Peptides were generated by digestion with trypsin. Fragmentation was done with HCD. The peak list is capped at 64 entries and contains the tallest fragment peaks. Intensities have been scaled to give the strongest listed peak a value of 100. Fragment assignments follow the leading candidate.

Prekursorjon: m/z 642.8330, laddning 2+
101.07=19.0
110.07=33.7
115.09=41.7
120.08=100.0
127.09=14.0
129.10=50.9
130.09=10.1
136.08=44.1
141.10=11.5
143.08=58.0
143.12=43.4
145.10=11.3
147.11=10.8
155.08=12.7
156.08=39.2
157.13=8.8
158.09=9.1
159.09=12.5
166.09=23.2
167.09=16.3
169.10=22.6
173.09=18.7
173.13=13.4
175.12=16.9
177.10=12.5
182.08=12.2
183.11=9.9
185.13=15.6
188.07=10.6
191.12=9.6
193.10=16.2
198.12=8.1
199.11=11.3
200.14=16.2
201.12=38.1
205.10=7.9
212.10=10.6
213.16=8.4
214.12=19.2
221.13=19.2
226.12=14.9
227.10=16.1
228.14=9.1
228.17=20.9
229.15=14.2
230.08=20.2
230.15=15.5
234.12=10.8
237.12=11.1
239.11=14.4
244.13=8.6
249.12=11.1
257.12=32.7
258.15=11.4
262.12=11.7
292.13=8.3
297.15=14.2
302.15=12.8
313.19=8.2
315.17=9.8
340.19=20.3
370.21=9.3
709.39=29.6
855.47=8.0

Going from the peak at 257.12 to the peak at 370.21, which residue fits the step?
The distance between the peaks is 113.09, which fits the residue mass of leucine or isoleucine (L/I), 113.08.

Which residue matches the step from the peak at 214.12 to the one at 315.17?
Spacing 101.05 -> threonine (T), residue mass 101.05.

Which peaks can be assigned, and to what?
156.08: y1; 257.12: y2; 370.21: y3; 709.39: y6; 143.08: b2; 214.12: b3; 315.17: b4; 239.11: y2-H2O; 297.15: b4-H2O; 115.09: a2; 226.12: int. AAT-H2O; 244.13: int. AAT; 340.19: int. PEL; 110.07: immonium H; 120.08: immonium F

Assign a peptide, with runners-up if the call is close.
AAATFNPELITH [secure, 99%]

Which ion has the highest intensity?
The peak at m/z 120.08 comes from immonium F, that is, the immonium ion of phenylalanine.